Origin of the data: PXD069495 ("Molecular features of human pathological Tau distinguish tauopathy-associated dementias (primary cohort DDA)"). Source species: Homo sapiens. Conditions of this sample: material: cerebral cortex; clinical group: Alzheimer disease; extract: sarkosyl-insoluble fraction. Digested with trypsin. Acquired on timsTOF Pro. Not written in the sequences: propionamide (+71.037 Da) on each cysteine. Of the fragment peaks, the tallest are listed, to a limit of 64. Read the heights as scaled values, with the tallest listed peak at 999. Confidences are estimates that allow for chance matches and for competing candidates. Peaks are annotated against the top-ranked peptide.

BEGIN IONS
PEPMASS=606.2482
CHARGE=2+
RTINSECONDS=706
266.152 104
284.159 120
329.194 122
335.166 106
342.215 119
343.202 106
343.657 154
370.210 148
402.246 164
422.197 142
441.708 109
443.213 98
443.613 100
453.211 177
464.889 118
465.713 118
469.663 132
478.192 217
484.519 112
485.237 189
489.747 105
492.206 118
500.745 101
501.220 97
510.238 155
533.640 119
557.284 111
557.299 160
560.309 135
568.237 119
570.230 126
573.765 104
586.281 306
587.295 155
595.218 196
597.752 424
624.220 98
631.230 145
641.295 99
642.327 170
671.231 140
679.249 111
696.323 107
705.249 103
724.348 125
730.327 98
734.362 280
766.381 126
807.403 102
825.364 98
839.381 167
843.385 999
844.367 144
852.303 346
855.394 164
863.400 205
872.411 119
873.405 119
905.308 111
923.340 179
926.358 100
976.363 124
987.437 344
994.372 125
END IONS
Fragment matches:
- b_9, 852.303
- b_10 +A, 923.340
- b_11 +A, 994.372
- b_11-H2O, 976.363
Matches:
#1 YEGSGEDGGAAAQ [60%]
#2 anything else [40%]